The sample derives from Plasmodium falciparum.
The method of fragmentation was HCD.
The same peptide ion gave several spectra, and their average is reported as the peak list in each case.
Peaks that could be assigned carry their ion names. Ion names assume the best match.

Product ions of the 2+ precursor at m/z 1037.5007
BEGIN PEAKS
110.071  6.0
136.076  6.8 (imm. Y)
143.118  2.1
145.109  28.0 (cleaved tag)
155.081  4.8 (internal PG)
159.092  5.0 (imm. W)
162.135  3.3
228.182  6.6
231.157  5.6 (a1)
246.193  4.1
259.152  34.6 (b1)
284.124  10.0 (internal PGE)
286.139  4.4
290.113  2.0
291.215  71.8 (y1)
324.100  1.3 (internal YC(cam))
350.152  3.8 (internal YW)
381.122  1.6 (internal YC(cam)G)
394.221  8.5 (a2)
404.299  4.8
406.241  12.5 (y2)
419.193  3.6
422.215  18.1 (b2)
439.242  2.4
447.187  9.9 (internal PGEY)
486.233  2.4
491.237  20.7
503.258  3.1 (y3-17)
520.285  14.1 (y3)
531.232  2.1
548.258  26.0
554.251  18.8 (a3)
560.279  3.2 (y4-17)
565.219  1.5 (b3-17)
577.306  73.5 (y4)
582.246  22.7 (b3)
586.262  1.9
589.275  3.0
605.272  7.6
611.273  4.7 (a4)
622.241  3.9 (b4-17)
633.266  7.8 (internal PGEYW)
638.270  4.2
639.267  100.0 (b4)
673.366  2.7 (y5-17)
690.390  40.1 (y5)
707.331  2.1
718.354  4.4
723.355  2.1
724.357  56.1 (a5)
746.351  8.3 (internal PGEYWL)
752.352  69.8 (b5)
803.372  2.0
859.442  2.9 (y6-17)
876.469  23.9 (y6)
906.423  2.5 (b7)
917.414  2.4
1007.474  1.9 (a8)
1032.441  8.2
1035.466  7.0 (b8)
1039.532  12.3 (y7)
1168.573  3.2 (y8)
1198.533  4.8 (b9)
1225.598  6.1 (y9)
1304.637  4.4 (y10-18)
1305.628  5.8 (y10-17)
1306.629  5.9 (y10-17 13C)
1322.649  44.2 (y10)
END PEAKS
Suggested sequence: (itraq4)-NYC(cam)GLPGEYWLGNDK(itraq4)
Confidence: very strong, 99%
Modified residues: an iTRAQ 4-plex tag on the N-terminus, carbamidomethylation on C3 and an iTRAQ 4-plex tag on K15; Order not shown by the fragments: none